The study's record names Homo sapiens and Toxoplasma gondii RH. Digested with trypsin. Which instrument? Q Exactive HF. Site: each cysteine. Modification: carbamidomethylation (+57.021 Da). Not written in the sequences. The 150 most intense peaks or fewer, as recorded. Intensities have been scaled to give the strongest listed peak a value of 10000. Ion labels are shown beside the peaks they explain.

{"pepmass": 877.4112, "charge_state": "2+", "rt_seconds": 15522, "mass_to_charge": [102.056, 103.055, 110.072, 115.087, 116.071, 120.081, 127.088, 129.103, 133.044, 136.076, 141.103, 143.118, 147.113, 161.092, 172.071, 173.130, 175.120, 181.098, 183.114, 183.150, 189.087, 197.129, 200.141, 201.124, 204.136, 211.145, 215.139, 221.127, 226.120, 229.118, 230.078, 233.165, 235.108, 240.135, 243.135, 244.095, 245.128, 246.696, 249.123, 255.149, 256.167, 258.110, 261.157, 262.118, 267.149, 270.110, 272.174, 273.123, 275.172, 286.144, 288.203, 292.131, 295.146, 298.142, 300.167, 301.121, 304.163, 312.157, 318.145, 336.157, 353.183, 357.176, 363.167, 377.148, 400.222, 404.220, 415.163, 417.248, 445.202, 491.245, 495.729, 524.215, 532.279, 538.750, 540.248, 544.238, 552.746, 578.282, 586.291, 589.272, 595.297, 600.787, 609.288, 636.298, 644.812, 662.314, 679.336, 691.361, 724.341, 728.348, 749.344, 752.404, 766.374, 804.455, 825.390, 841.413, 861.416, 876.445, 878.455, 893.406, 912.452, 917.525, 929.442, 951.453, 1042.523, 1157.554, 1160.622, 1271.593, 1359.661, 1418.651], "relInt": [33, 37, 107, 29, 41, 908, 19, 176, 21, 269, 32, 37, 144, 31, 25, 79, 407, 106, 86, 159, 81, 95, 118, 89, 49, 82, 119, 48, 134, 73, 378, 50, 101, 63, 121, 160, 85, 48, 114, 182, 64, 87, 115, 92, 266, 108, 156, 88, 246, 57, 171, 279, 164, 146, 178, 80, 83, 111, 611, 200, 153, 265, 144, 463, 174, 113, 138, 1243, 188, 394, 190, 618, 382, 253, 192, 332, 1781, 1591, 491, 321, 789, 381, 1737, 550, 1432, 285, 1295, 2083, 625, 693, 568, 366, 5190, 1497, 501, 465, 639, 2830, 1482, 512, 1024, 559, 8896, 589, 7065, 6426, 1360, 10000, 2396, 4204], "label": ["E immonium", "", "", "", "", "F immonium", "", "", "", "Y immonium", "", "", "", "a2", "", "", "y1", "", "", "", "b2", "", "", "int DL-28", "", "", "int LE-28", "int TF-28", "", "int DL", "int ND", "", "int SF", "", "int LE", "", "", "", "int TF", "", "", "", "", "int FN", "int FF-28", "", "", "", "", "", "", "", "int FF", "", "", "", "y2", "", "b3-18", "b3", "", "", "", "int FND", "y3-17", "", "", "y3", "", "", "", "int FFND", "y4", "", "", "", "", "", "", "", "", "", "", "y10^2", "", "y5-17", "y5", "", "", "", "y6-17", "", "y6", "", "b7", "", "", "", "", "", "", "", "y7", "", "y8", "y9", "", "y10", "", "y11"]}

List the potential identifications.
STFFNDLYSFDLER (very strong)

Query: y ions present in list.
y1, y2, y3, y4, y5, y6, y7, y8, y9, y10 and y11.

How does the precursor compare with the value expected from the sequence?
Theoretical m/z = 877.4070, thus error = +4.7 ppm.